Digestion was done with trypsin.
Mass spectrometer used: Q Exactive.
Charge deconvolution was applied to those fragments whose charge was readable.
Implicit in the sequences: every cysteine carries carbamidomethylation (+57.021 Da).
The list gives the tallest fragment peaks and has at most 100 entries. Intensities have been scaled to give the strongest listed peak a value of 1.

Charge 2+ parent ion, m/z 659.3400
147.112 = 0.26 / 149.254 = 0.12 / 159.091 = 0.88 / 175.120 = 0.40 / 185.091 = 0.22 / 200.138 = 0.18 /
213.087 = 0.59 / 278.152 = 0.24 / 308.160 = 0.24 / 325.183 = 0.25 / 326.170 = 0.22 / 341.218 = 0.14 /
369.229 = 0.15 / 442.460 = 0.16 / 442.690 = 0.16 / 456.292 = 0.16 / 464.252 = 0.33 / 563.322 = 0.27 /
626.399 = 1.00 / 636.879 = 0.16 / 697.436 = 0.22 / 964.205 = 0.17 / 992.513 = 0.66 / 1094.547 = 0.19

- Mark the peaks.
  * 992.513 = y_9
* 213.087 = b_2
* 464.252 = y_4
* 563.322 = y_5
* 147.112 = y_1
* 308.160 = b_3-H2O
* 278.152 = y_2
* 326.170 = b_3
* 185.091 = a_2

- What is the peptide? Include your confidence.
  {"DPLNDTVVSVMK": "99%"}

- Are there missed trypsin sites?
  None present.

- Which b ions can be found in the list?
  b2 and b3.

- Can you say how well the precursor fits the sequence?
  A theoretical m/z of 659.3396 puts the error at +0.6 ppm.